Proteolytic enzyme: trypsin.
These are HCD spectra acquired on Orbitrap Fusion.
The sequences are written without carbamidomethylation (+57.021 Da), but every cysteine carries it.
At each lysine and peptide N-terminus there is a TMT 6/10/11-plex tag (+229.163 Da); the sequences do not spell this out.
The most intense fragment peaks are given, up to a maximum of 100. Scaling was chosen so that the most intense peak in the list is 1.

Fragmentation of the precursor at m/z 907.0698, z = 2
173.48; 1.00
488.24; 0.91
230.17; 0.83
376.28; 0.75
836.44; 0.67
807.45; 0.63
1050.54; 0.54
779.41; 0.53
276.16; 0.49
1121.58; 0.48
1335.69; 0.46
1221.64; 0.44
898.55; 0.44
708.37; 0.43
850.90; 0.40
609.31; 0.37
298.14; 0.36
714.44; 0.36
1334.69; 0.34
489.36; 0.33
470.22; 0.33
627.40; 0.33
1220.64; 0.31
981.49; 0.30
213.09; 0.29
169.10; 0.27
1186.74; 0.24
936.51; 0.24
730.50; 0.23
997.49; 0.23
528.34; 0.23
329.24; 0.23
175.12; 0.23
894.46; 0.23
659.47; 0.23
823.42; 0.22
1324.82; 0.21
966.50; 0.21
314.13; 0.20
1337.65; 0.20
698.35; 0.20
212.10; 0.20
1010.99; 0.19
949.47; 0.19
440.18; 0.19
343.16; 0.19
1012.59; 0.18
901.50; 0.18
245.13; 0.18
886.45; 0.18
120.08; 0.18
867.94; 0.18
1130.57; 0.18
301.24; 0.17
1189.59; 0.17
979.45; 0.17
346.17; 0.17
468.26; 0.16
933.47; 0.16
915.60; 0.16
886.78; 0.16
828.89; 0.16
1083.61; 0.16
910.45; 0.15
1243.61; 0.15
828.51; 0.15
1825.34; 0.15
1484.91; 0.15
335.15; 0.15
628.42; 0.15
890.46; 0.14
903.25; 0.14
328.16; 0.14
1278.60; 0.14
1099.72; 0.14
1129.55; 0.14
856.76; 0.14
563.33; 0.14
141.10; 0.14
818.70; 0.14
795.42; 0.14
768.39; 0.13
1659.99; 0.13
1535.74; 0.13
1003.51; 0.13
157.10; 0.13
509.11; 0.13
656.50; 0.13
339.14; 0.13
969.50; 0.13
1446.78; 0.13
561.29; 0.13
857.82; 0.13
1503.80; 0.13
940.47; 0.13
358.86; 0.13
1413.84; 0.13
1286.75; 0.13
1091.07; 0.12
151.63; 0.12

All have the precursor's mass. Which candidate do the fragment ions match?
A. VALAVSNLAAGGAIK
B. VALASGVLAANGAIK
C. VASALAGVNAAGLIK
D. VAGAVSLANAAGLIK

The answer is D. For the b and y ions, the match counts are 5 for A, 5 for B, 10 for C and 15 for D.

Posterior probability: 0.99
Peak annotations:
y1	376.28
y2	489.36
y4	659.47
y5	730.50
y7	915.60
y9	1099.72
y10	1186.74
y13	1413.84
y14	1484.91
b1	329.24
b4	528.34
b5	627.40
b6	714.44
b8	898.55
b9	1012.59
a1	301.24
tag ion	230.17